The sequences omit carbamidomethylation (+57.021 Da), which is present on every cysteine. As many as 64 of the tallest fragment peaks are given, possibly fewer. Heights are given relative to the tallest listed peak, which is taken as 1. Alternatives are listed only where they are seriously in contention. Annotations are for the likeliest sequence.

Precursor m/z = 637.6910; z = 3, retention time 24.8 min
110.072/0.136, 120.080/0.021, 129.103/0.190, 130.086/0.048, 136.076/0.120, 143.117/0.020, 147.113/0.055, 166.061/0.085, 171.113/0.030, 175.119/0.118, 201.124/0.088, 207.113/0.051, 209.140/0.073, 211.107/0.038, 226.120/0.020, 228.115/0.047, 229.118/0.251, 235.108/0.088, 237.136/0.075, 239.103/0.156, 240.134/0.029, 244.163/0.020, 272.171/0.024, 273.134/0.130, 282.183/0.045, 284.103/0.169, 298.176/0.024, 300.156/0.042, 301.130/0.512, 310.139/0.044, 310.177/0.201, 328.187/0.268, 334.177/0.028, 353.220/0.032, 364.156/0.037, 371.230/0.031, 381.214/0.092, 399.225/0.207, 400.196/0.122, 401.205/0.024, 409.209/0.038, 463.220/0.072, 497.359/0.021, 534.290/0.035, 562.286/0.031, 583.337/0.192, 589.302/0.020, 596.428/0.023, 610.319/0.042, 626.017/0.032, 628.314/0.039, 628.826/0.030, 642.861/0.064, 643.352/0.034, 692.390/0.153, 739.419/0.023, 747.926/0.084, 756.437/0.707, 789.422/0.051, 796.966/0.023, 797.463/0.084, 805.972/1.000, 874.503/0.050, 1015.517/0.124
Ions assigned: y1 +R at 175.119; y5 at 589.302; y7 +SL at 789.422; y9 +PE at 1015.517; y11^2 +LR at 642.861; y12^2 +V at 692.390; y13^2 +K at 756.437; y14^2 +V at 805.972; y15^2 +H at 874.503; y15^3 at 583.337; b2 +YH at 301.130; b3 +V at 400.196; y13-NH3^2 at 747.926; y14-H2O^2 at 796.966; y14-NH3^2 at 797.463; a2 at 273.134; internal SL at 201.124; internal HV-CO at 209.140; internal HV at 237.136; internal KVLR at 497.359; H immonium at 110.072; Y immonium at 136.076
Rank 1: YHVKVLRPESLNNSVR [99%]
Modified residues: none; Molecular formula: C84H139N27O24; Calculated mass: 1910.0486 Da; Mass error: +1.3 ppm; Matched intensity: 58%; Backbone bonds with an ion: 9 of 15; Measured neutral mass: 1910.051 Da

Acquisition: Fragmentation method: HCD. No biological sample was used; the peptides were synthesised.